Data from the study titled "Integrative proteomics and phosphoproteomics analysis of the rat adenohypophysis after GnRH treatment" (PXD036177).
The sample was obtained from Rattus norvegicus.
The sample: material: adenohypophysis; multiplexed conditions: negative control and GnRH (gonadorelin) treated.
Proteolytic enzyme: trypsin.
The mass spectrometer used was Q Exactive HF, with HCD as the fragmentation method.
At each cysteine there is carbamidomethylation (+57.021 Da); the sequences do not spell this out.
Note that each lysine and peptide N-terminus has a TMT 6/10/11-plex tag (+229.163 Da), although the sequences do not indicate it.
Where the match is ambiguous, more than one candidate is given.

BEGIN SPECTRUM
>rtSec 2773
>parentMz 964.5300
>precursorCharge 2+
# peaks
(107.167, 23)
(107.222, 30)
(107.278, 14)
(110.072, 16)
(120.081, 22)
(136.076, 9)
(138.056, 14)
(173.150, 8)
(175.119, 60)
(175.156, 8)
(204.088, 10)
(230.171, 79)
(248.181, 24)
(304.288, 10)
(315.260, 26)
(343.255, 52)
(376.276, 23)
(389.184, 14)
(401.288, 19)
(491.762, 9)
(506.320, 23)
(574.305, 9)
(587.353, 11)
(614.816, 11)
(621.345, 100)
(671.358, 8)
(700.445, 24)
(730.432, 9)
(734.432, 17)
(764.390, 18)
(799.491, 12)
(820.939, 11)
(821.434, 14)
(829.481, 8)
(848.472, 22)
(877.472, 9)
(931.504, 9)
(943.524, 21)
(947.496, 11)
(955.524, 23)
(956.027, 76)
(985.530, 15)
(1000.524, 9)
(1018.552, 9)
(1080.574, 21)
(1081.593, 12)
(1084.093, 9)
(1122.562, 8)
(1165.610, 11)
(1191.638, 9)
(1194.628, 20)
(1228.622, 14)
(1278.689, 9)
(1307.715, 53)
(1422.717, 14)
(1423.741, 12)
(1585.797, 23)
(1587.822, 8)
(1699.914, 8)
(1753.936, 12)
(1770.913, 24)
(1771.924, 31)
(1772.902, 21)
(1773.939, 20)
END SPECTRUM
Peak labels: 621.345: b3, 230.171: tag ion, 956.027: parent-17(2+), 175.119: y1, 1307.715: y11, 343.255: b1, 315.260: a1, 700.445: y6, 506.320: b2, 1585.797: y13, 955.524: parent-18(2+), 848.472: b5, 943.524: y8, 1080.574: y9, 1194.628: y10, 401.288: y3, 764.390: b11(2+), 734.432: b4, 110.072: Imm-H, 985.530: b6, 821.434: b12(2+) 13C, 1228.622: b8, 1753.936: b13, 614.816: b8(2+), 820.939: b12(2+), 587.353: y5, 877.472: b13(2+), 136.076: Imm-Y, 671.358: b9(2+), 829.481: y7
Possible peptides: {"LYDLNHNEIGELIR": 0.99}
PTMs: only the fixed ones
Cleavages seen: 12 of 13
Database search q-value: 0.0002